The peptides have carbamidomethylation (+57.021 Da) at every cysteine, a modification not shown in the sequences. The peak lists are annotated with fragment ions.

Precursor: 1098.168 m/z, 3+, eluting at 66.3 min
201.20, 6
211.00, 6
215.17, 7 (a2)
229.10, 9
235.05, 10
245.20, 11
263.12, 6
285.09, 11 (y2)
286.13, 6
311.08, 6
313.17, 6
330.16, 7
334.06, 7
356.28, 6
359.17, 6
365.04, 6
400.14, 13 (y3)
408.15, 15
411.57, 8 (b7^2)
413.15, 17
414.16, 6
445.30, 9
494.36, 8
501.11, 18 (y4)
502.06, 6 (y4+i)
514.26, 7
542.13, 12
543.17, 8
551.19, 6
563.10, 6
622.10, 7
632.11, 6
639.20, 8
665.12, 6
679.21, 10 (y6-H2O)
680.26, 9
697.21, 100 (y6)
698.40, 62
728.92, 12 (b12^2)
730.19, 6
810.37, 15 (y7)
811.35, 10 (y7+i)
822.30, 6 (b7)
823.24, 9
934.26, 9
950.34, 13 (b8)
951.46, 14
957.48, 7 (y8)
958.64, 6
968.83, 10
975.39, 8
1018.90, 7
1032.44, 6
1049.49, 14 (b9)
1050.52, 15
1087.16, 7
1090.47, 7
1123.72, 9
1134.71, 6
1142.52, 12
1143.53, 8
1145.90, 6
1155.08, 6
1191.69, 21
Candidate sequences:
1. ELQSHNLQVYEDLTDFGCWFIPVTDEH	0.90
PTMs: only the fixed ones; Calculated mass: 3291.4819 Da; Share of listed intensity explained: 35%; Bonds covered: 10 of 26; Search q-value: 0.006; Protein: Uncharacterized protein YtzJ (ytzJ, C0H3P9); Residues: 37-63; Protein's organism: Bacillus subtilis; Measured neutral mass: 3291.482 Da; Stretches of unproven order: E1-L7, Y10-D12, L13-W19, P22-V23, E26-H27

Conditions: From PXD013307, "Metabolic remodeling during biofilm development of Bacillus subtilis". The sample derives from Bacillus subtilis subsp. subtilis NCIB 3610 = ATCC 6051 = DSM 10. The sample: strain: NCIB 3610; material: pellicle biofilm cells; time: 28 h. For digestion, trypsin was used. The method of fragmentation was HCD. MS2 resolution: low (0.5 m/z tolerance).